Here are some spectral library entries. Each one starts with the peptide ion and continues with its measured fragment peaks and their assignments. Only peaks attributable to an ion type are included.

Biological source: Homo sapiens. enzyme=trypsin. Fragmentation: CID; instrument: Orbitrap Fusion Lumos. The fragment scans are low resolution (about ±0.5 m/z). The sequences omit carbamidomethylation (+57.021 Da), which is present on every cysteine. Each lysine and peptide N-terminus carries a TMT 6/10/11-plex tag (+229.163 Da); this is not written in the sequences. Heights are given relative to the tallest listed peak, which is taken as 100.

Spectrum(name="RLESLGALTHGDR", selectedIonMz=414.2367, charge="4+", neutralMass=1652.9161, msms={
    535.5: (100, "b_8(2+)"),
    479.0: (98, "b_7(2+)"),
    585.8: (72, "b_9(2+)"),
    347.2: (67, "y_3"),
    242.7: (51, "y_4(2+)"),
    577.0: (50, "b_9-18(2+)"),
    484.3: (49, "y_4"),
    494.0: (24, "b_12(3+)"),
    293.2: (17, "y_5(2+)"),
    175.1: (13, "y_1"),
    443.4: (11, "b_6(2+)"),
    436.7: (9, "b_10(3+)"),
    485.3: (6, "y_4 isotope"),
    513.8: (5, "y_10(2+)"),
    349.7: (4, "y_6(2+)")
})
Assignment confidence: 0.99